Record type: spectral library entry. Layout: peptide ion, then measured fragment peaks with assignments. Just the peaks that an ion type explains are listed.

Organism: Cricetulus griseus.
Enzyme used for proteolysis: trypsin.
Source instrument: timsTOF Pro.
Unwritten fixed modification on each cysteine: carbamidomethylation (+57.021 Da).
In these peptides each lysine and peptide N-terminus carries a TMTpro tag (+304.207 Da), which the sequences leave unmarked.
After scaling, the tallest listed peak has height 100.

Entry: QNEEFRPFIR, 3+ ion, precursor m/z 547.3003
120.081 / 100 = imm(F)
532.322 / 27 = y4
175.119 / 23 = y1
818.465 / 17 = y6-NH3
112.087 / 13 = imm(R-NH3)
1093.577 / 11 = y8
515.295 / 10 = y4-NH3
671.396 / 10 = y5-NH3
1190.591 / 9 = y9-NH3
947.507 / 9 = y7-NH3
433.270 / 8 = b1
1207.619 / 7 = y9
676.356 / 7 = b3
835.492 / 7 = y6
1076.554 / 6 = y8-NH3
435.274 / 2 = y3
805.396 / 2 = b4
373.136 / 2 = int(NEE)
401.226 / 2 = int(FRP)
305.214 / 2 = cleaved tag
Confidence: very high, 99%